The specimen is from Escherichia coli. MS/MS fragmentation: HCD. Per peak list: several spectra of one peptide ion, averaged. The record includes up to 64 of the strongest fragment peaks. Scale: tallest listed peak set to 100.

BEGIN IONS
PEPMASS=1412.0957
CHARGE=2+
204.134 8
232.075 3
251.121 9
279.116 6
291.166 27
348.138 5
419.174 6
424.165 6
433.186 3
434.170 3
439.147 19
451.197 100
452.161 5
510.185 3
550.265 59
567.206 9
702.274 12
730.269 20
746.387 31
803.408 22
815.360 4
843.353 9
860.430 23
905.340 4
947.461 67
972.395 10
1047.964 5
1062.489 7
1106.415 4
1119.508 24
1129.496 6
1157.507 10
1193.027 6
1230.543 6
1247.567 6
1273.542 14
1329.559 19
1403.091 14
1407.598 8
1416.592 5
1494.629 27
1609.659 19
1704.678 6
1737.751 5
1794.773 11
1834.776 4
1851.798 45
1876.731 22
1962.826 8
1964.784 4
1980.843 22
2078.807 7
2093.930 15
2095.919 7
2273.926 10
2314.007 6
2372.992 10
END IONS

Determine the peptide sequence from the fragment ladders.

With a charge of 2+, the precursor at m/z 1412.0957 amounts to 2822.177 Da as a neutral molecule.

y ladder, starting at 19.018 for water plus a proton, read from the C-terminus:
y2 204.134: +185.116 = possibly G + K (order not shown)
y3 291.166: +87.032 = S
y(n) 451.197: +160.031 = possibly C + G (order not shown)
y(n) 550.265: +99.068 = V
y(n) 746.387: +196.122 = possibly P + V (order not shown)
y(n) 803.408: +57.021 = G
y(n) 860.430: +57.022 = G
y(n) 947.461: +87.031 = S
y(n) 1062.489: +115.028 = D
y(n) 1119.508: +57.019 = G
y(n) 1247.567: +128.059 = Q
y(n) 1407.598: +160.031 = possibly C + G (order not shown)
y(n) 1494.629: +87.031 = S
y(n) 1609.659: +115.030 = D
y(n) 1737.751: +128.092 = K
y(n) 1794.773: +57.022 = G
y(n) 1851.798: +57.025 = G
y(n) 1980.843: +129.045 = E
y(n) 2093.930: +113.087 = L/I
y(n) 2314.007: +220.077 = possibly G + Y (order not shown)
From the end of the y ladder to the whole peptide (MH+): 509.18 = a stretch that the mass alone does not identify

Reading from the N-terminal end, the b series starts at a proton (1.007):
b2 279.116: +278.109 = possibly D + Y, or F + M (order not shown)
b(n) 439.147: +160.031 = possibly C + G (order not shown)
b(n) 510.185: +71.038 = A
b(n) 567.206: +57.021 = G
b(n) 730.269: +163.063 = Y
b(n) 843.353: +113.084 = L/I
b(n) 972.395: +129.042 = E
b(n) 1329.559: +357.164 = a stretch that the mass alone does not identify
b(n) 1416.592: +87.033 = S
b(n) 1704.678: +288.086 = a stretch that the mass alone does not identify
b(n) 1876.731: +172.053 = possibly D + G (order not shown)
b(n) 2273.926: +397.195 = a stretch that the mass alone does not identify
b(n) 2372.992: +99.066 = V

From these steps alone: <278.109><160.031>AGYLEGGKDS<160.031>QGDSGG<196.122>V<160.031>S<185.116>. Mass does not tell L from I, so L stands for either.

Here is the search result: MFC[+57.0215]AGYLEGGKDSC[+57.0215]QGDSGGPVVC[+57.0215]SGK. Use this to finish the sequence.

MF accounts for the 278.109 gap (calc. 278.109).
C[+57.0215] accounts for the 160.031 gap (calc. 160.031).
C[+57.0215] accounts for the 160.031 gap (calc. 160.031).
PV accounts for the 196.122 gap (calc. 196.121).
C[+57.0215] accounts for the 160.031 gap (calc. 160.031).
GK accounts for the 185.116 gap (calc. 185.116).
The whole peptide comes to 2822.177 Da, against 2822.177 measured.

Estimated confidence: high
Marked peaks: 204.13 -> y2, 232.08 -> int. C[+57.0215]A, 251.12 -> a2, 279.12 -> b2, 291.17 -> y3, 433.19 -> y4-H2O, 434.17 -> y4-NH3, 439.15 -> b3, 451.20 -> y4, 452.16 -> int. C[+57.0215]AGY, 510.19 -> b4, 550.27 -> y5, 567.21 -> b5, 702.27 -> a6, 730.27 -> b6, 746.39 -> y7, 803.41 -> y8, 815.36 -> a7, 843.35 -> b7, 860.43 -> y9, 947.46 -> y10, 972.40 -> b8, 1062.49 -> y11, 1119.51 -> y12, 1157.51 -> y23^2, 1193.03 -> y24^2, 1230.54 -> y13-NH3, 1247.57 -> y13, 1329.56 -> b12, 1403.09 -> prec-H2O^2, 1407.60 -> y14, 1416.59 -> b13, 1494.63 -> y15, 1609.66 -> y16, 1704.68 -> b15, 1737.75 -> y17, 1794.77 -> y18, 1834.78 -> y19-NH3, 1851.80 -> y19, 1876.73 -> b17, 1962.83 -> y20-H2O, 1980.84 -> y20, 2093.93 -> y21, 2273.93 -> b22, 2314.01 -> y23, 2372.99 -> b23